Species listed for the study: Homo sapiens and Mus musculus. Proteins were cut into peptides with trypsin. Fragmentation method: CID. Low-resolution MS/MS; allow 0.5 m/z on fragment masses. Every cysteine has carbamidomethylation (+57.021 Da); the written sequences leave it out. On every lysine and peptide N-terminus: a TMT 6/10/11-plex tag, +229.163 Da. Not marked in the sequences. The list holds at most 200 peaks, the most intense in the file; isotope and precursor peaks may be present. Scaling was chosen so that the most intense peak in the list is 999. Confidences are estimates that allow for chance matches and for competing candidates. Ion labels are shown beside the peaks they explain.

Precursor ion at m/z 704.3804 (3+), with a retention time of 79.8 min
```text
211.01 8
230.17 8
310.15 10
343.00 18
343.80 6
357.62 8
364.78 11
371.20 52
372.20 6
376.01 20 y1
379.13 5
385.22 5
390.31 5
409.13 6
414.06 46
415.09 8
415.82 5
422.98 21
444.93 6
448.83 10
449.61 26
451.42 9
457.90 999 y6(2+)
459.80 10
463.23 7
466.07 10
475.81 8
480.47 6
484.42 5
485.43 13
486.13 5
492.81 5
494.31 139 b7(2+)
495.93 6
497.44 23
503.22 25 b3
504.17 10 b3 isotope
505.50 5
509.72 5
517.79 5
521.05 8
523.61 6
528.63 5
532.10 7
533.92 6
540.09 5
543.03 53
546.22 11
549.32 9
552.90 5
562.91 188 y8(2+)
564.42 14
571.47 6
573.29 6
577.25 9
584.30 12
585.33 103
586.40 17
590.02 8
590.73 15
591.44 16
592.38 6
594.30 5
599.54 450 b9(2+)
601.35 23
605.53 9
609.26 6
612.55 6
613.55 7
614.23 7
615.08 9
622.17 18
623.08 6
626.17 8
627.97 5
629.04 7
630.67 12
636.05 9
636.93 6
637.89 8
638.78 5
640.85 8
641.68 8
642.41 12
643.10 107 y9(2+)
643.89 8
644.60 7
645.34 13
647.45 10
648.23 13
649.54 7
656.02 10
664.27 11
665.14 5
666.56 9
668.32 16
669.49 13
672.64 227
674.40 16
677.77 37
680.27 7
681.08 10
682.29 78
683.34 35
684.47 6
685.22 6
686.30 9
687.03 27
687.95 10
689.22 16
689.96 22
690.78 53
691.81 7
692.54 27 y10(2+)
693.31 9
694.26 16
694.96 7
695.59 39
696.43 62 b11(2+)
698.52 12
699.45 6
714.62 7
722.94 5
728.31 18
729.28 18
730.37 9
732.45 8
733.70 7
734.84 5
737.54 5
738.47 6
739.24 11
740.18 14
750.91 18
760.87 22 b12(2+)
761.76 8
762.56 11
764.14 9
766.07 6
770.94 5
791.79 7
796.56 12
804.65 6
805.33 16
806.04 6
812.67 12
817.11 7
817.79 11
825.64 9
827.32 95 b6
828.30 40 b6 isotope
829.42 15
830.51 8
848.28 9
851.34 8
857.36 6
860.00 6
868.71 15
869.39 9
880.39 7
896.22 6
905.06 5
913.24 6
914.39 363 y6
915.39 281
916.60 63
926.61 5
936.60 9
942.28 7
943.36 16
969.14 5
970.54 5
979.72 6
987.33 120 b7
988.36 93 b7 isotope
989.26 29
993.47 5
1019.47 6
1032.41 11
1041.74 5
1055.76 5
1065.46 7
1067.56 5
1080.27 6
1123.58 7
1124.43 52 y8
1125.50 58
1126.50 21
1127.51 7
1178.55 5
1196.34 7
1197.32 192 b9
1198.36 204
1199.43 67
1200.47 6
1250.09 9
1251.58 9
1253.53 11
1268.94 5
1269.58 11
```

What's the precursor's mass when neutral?
From (m/z − 1.00728) × 3 we get 2110.119 Da.

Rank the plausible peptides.
DSAPQVCPIPPEQSK
P(correct): 99%

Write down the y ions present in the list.
y1, y6, y8, y9 and y10.

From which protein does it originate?
Serine/threonine-protein kinase MRCK beta (Cdc42bpb, Q7TT50, Mus musculus), residues 1070 to 1084.

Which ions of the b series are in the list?
b3, b6, b7, b9, b11 and b12.